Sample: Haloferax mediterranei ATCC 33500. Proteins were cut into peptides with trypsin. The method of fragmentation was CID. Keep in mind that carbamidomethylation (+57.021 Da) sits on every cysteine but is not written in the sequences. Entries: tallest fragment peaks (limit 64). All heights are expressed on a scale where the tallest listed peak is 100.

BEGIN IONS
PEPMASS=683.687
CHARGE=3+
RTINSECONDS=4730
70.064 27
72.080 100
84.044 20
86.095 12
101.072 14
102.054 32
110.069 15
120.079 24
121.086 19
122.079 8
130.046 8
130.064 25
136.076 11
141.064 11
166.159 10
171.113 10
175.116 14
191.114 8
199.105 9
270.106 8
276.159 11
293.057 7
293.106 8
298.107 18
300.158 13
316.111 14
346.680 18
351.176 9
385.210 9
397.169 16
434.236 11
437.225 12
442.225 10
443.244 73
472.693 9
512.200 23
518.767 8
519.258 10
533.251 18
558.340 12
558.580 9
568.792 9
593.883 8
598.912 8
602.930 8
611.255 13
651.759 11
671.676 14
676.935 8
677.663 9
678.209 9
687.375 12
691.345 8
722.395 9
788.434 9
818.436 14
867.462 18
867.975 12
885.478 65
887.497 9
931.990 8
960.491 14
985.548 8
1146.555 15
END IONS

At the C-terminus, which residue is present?
R = arginine.

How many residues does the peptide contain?
Residue count: 18.

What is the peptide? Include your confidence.
- EGEVDVIHWVPTEGVQVR (0.99)

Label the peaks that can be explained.
- V immonium, 72.080
- y8(2+), 443.244
- y8, 885.478
- a1, 102.054
- P immonium, 70.064
- b5-H2O, 512.200
- E-H2O immonium, 84.044
- b9(2+), 533.251
- y15(2+), 867.462
- b3-H2O, 298.107
- b4-H2O, 397.169
- H immonium, 110.069
- b10-H2O, 1146.555
- b3, 316.111
- y1, 175.116
- y17(2+), 960.491
- Q immonium, 101.072
- b6-H2O, 611.255
- int. IHW, 437.225
- L/I immonium, 86.095
- y5, 558.340
- y6, 687.375
- y8-H2O(2+), 434.236
- int. PT-CO, 171.113
- y7, 788.434
- int. PT, 199.105
- y16(2+), 931.990

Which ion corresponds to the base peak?
Peak at m/z 72.080, assigned V immonium: the immonium ion of valine.